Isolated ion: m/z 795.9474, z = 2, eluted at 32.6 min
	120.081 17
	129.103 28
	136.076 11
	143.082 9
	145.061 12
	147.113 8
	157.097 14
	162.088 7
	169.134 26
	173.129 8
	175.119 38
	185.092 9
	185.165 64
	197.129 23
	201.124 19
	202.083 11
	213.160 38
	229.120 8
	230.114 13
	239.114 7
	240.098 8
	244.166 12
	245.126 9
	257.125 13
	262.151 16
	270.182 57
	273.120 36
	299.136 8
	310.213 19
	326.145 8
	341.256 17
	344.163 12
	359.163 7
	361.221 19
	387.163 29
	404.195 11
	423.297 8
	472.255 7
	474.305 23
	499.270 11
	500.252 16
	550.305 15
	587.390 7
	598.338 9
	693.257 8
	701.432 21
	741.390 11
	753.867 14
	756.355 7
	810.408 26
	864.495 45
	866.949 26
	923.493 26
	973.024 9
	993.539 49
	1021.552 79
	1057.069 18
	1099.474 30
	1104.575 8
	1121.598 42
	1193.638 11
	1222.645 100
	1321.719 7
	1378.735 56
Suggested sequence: VIGVTQEYNIIVSR
Certainty: secure
Alternatives: none in contention
Mods: none
Calculated mass: 1589.8777 Da
Mass error: +1.6 ppm
Share of listed intensity explained: 52%
Order not shown by the fragments: V1-I2
Peak assignments:
internal GV-CO 129.103
immonium Y 136.076
internal GV 157.097
internal VT-CO 173.129
y1 175.119
a2 185.165
internal VT 201.124
b2 213.160
internal TQ 230.114
y2-NH3 245.126
y2 262.151
b3 270.182
y3 361.221
y4 474.305
y5 587.390
y6 701.432
y7 864.495
y8 993.539
y9-NH3 1104.575
y9 1121.598
y10 1222.645
y11 1321.719
y12 1378.735

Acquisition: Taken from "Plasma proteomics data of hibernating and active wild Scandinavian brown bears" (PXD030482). Taxon: Ursus arctos arctos. Plasma proteomics of wild subadult Scandinavian brown bears sampled during hibernation (winter) and in the active state (summer). Paired winter and summer samples from the same bears allow identification of proteins linked to hibernation physiology. Digested with trypsin. Acquisition details: instrument Q Exactive HF, fragmentation HCD.